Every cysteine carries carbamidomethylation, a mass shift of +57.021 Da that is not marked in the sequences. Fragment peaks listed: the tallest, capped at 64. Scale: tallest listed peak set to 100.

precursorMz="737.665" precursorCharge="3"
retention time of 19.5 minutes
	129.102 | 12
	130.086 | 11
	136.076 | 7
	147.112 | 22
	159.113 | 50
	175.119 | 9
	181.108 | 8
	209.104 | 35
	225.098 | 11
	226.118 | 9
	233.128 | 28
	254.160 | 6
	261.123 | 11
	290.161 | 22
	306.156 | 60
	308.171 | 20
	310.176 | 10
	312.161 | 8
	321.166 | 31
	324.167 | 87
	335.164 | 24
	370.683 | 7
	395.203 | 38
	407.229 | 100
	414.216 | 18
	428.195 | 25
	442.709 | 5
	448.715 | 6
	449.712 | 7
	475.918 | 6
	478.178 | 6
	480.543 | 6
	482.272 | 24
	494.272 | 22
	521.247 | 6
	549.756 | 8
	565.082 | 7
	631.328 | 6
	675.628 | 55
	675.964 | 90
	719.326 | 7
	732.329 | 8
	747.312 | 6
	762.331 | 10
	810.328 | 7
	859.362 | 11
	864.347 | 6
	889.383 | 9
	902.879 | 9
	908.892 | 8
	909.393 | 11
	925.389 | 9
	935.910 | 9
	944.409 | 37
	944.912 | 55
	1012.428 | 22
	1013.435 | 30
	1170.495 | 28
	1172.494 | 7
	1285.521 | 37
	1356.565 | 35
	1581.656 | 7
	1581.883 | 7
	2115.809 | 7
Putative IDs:
- SVHAVHSHADGTSYD[Dehydrated]EEPYK, weak, 60%
- SVHAVHSHADGTSYDE[Dehydrated]EPYK, very weak, 15%
- SVHAVHSHADGTSYDEE[Dehydrated]PYK, very weak, 15%
Protein match: Dolichyl-diphosphooligosaccharide--protein glycosyltransferase subunit WBP1 (WBP1, P33767); Observed mass: 2209.973 Da
Marked peaks under the best match:
y1: 147.112
y2: 310.176
y3: 407.229
y6: 762.331
y7: 925.389
y8: 1012.428
y10: 1170.495
y11: 1285.521
y12: 1356.565
y13++: 747.312
y15++: 859.362
y16++: 908.892
y17++: 944.409
y18+++: 675.628
b3: 324.167
b4: 395.203
b5: 494.272
b6: 631.328
b10++: 521.247
b11++: 549.756
b17++: 902.879
y1-H2O: 129.102
y1-NH3: 130.086
b3-H2O: 306.156
a2: 159.113
int. HA-CO: 181.108
int. HA: 209.104
int. HS: 225.098
int. PY-CO: 233.128
int. PY: 261.123
int. VHA: 308.171
imm(Y): 136.076
y18+++ iso1: 675.964
y16++ iso1: 909.393
y17++ iso1: 944.912

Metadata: Sample organism: Saccharomyces cerevisiae. Immunopurified OST complexes (Ost4-1D4 tag) digested by FASP with trypsin; for site occupancy, peptides deglycosylated with EndoH; C18 ZipTip desalting; nanoLC C18 on Q Exactive, HCD data-dependent MS/MS (400–2000 m/z for occupancy, 800–2000 m/z for glycoprofiling). Sample conditions: strain: BY4742 derivative; material: purified oligosaccharyltransferase complex; genotype: OST3 complex only (ost6 deletion, OST3 overexpression, OST4-1D4 tag); extract: tryptic peptides, EndoH deglycosylated. Proteins were subjected to digestion with trypsin. Acquisition: HCD on Q Exactive.